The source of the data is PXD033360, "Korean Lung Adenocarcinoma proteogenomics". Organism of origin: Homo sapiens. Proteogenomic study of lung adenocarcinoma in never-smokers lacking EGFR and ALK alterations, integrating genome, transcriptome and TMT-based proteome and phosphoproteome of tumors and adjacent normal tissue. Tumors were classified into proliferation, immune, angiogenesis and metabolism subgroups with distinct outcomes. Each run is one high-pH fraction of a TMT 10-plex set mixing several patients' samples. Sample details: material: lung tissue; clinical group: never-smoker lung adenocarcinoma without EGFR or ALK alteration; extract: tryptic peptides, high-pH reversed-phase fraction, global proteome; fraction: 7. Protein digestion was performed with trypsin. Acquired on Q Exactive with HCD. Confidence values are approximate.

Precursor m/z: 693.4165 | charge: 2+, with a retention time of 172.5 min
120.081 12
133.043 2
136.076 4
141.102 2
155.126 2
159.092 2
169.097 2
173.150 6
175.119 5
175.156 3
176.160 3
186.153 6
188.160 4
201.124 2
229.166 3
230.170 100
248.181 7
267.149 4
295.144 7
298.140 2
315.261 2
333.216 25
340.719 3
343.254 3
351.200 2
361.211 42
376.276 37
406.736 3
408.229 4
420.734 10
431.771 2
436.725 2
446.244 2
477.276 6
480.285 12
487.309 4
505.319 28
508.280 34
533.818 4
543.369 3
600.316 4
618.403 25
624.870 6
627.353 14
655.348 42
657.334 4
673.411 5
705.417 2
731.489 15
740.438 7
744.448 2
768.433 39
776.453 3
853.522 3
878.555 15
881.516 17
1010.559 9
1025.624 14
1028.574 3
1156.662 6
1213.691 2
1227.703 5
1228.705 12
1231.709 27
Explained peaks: 376.276 [y1]; 505.319 [y2]; 618.403 [y3]; 731.489 [y4]; 878.555 [y5]; 1025.624 [y6]; 361.211 [b1]; 508.280 [b2]; 655.348 [b3]; 768.433 [b4]; 881.516 [b5]; 1010.559 [b6]; 487.309 [y2-H2O]; 333.216 [a1]; 480.285 [a2]; 627.353 [a3]; 740.438 [a4]; 853.522 [a5]; 267.149 [internal FF-CO]; 295.144 [internal FF]; 408.229 [internal FFL]; 120.081 [Imm-F]; 230.170 [intact tag]
Best match: (tmt)-MFFLIEK(tmt) 99%
PTMs: a TMT 6/10/11-plex tag on the N-terminus and a TMT 6/10/11-plex tag on K7
Chemical formula: C62[13C]8H110N10[15N]2O14S
Matched intensity: 74%
Protein: Interferon-induced GTP-binding protein Mx2 (MX2, P20592)
Protein positions: 419-425
Neutral mass: 1384.818 Da
Order not fixed by the main ion series: none